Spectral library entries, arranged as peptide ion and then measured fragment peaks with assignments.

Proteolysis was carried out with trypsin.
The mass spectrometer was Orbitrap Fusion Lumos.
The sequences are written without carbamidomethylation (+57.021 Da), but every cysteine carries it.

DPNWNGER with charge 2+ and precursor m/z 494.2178
MZ 101.0706, RelativeIntensity 2; MZ 102.0547, RelativeIntensity 2, ann E immonium;
MZ 110.0709, RelativeIntensity 4; MZ 112.0865, RelativeIntensity 1, ann R-NH3 immonium;
MZ 115.0860, RelativeIntensity 2; MZ 120.0806, RelativeIntensity 6;
MZ 125.0706, RelativeIntensity 5; MZ 129.1022, RelativeIntensity 13;
MZ 130.0650, RelativeIntensity 8; MZ 130.0861, RelativeIntensity 3;
MZ 136.0755, RelativeIntensity 16; MZ 145.0973, RelativeIntensity 2;
MZ 147.1121, RelativeIntensity 7; MZ 155.0801, RelativeIntensity 2;
MZ 158.0916, RelativeIntensity 4, ann y1-NH3; MZ 159.0916, RelativeIntensity 10, ann W immonium;
MZ 167.0809, RelativeIntensity 7; MZ 170.0601, RelativeIntensity 2;
MZ 172.0701, RelativeIntensity 2, ann internal-NG; MZ 173.0920, RelativeIntensity 2;
MZ 173.1281, RelativeIntensity 4; MZ 175.1030, RelativeIntensity 2;
MZ 175.1188, RelativeIntensity 27, ann y1; MZ 184.1079, RelativeIntensity 3, ann internal-PN-CO;
MZ 185.0917, RelativeIntensity 40, ann a2; MZ 187.0704, RelativeIntensity 2, ann internal-GE;
MZ 195.0759, RelativeIntensity 14, ann b2-H2O; MZ 196.0605, RelativeIntensity 2;
MZ 201.1233, RelativeIntensity 7; MZ 212.1022, RelativeIntensity 15, ann internal-PN;
MZ 213.0865, RelativeIntensity 16, ann b2; MZ 222.0855, RelativeIntensity 2;
MZ 225.0988, RelativeIntensity 1; MZ 234.1447, RelativeIntensity 8;
MZ 240.1329, RelativeIntensity 2; MZ 247.1443, RelativeIntensity 2;
MZ 251.1023, RelativeIntensity 33; MZ 273.1338, RelativeIntensity 6, ann internal-NW-CO;
MZ 275.2074, RelativeIntensity 3; MZ 284.1268, RelativeIntensity 6;
MZ 292.0916, RelativeIntensity 10; MZ 293.0747, RelativeIntensity 4;
MZ 294.1809, RelativeIntensity 10; MZ 301.1279, RelativeIntensity 4, ann internal-NW;
MZ 309.1190, RelativeIntensity 4, ann b3-H2O; MZ 310.1024, RelativeIntensity 6, ann b3-NH3;
MZ 326.1446, RelativeIntensity 3; MZ 327.1284, RelativeIntensity 12, ann b3;
MZ 343.1728, RelativeIntensity 2, ann y3-H2O; MZ 344.1524, RelativeIntensity 3, ann y3-NH3;
MZ 349.1702, RelativeIntensity 5; MZ 361.1823, RelativeIntensity 33, ann y3;
MZ 362.6380, RelativeIntensity 2; MZ 388.1755, RelativeIntensity 2, ann y6(2+);
MZ 391.1369, RelativeIntensity 2; MZ 408.1615, RelativeIntensity 3;
MZ 419.6789, RelativeIntensity 5; MZ 425.1702, RelativeIntensity 2;
MZ 436.1627, RelativeIntensity 2; MZ 438.6689, RelativeIntensity 5;
MZ 441.1687, RelativeIntensity 3; MZ 450.1740, RelativeIntensity 3;
MZ 458.1978, RelativeIntensity 17, ann y4-NH3; MZ 475.2249, RelativeIntensity 78, ann y4;
MZ 476.6982, RelativeIntensity 9; MZ 485.2123, RelativeIntensity 7, ann precursor-H2O(2+);
MZ 485.6999, RelativeIntensity 8, ann precursor-NH3(2+); MZ 486.2007, RelativeIntensity 8, ann precursor-NH3(2+) isotope;
MZ 512.2577, RelativeIntensity 2; MZ 521.2556, RelativeIntensity 4;
MZ 532.3074, RelativeIntensity 4; MZ 540.1998, RelativeIntensity 3;
MZ 541.2015, RelativeIntensity 7; MZ 601.3282, RelativeIntensity 2;
MZ 621.3188, RelativeIntensity 2; MZ 626.2784, RelativeIntensity 2;
MZ 627.2532, RelativeIntensity 3, ann b5; MZ 643.2994, RelativeIntensity 4, ann y5-H2O;
MZ 644.2760, RelativeIntensity 9, ann y5-NH3; MZ 653.2879, RelativeIntensity 2;
MZ 654.2886, RelativeIntensity 2; MZ 661.3026, RelativeIntensity 100, ann y5;
MZ 665.3692, RelativeIntensity 2; MZ 671.2914, RelativeIntensity 7;
MZ 677.3763, RelativeIntensity 2; MZ 707.3557, RelativeIntensity 2;
MZ 708.3610, RelativeIntensity 6; MZ 740.3019, RelativeIntensity 2;
MZ 741.2934, RelativeIntensity 16; MZ 758.3197, RelativeIntensity 33, ann y6-NH3;
MZ 759.3126, RelativeIntensity 6; MZ 775.3462, RelativeIntensity 85, ann y6;
MZ 786.3187, RelativeIntensity 10; MZ 826.4041, RelativeIntensity 2;
MZ 855.3732, RelativeIntensity 25, ann y7-NH3; MZ 872.3975, RelativeIntensity 25, ann y7;
MZ 873.3475, RelativeIntensity 1; MZ 893.3491, RelativeIntensity 6;
MZ 935.3616, RelativeIntensity 12; MZ 953.3742, RelativeIntensity 12
ID confidence: confident, 99%